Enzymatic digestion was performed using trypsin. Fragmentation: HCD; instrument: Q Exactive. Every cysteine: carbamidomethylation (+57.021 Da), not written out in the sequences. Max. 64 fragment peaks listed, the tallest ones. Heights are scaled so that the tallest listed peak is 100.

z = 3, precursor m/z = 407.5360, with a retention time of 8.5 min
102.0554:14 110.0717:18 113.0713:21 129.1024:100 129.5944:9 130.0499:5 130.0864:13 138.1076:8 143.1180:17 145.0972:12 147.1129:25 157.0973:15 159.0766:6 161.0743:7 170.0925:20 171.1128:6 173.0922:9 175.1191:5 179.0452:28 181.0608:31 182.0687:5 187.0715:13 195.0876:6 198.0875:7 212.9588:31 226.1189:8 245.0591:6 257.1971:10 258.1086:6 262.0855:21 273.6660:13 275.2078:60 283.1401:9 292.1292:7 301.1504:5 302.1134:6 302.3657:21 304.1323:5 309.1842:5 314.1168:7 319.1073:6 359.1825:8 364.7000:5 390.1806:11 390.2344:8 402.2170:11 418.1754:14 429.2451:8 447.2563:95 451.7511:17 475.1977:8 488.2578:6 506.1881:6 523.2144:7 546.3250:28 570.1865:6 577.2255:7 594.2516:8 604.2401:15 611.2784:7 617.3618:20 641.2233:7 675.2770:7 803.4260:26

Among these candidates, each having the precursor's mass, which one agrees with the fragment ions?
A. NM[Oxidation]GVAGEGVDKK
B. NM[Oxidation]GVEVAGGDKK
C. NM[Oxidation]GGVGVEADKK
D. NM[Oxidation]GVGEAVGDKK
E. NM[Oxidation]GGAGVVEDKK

Select D (NM[Oxidation]GVGEAVGDKK). Matched b and y fragment ions: 13 for A, 11 for B, 8 for C, 18 for D and 7 for E.

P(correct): 99%
Annotated peaks: 129.1024 = y1-H2O | 447.2563 = y4 | 275.2078 = y2 | 546.3250 = y5 | 803.4260 = y8 | 147.1129 = y1 | 262.0855 = b2 | 617.3618 = y6 | 143.1180 = internal AV-CO | 451.7511 = y9²⁺ | 604.2401 = b6 | 157.0973 = internal GV | 102.0554 = imm. E | 418.1754 = b4 | 130.0864 = y1-NH3 | 273.6660 = y5²⁺ | 187.0715 = internal GE | 402.2170 = y8²⁺ | 390.1806 = a4 | 257.1971 = y2-H2O | 129.5944 = y2-NH3²⁺ | 475.1977 = b5 | 429.2451 = y4-H2O | 138.1076 = y2²⁺ | 390.2344 = y3 | 611.2784 = b7-CH4SO | 198.0875 = b2-CH4SO | 675.2770 = b7 | 159.0766 = internal GE-CO | 171.1128 = internal AV | 319.1073 = b3 | 245.0591 = b2-NH3 | 258.1086 = internal GEA | 304.1323 = internal M[Oxidation]GV | 301.1504 = internal GDK | 309.1842 = y6²⁺ | 364.7000 = y7-H2O²⁺